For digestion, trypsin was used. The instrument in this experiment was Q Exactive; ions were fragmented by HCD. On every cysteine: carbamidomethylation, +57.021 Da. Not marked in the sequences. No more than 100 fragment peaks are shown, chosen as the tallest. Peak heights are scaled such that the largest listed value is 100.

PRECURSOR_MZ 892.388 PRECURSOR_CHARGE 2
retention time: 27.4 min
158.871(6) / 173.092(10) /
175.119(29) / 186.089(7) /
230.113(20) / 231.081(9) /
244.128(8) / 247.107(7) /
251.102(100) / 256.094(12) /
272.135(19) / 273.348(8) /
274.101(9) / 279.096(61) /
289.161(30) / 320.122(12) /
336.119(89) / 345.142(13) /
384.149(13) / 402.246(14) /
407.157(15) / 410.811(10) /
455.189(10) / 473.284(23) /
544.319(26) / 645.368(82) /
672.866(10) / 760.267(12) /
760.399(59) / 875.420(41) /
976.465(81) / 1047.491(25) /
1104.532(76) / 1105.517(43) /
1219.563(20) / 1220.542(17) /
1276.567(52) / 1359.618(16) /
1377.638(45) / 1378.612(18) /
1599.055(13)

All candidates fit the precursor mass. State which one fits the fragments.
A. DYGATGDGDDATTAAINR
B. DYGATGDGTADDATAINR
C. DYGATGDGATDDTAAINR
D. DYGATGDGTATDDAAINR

Choice C, DYGATGDGATDDTAAINR. For the b and y ions, the match counts are 14 for A, 15 for B, 17 for C and 14 for D.

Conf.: 99%
Peak assignments:
- 173.092: AT internal
- 175.119: y1
- 230.113: GAT internal
- 244.128: TAA internal
- 251.102: a2
- 256.094: TGD-18 internal
- 272.135: y2-17
- 274.101: TGD internal
- 279.096: b2
- 289.161: y2
- 336.119: b3
- 345.142: ATGD internal
- 402.246: y3
- 407.157: b4
- 473.284: y4
- 544.319: y5
- 645.368: y6
- 760.399: y7
- 875.420: y8
- 976.465: y9
- 1047.491: y10
- 1104.532: y11
- 1219.563: y12
- 1276.567: y13
- 1359.618: y14-18
- 1377.638: y14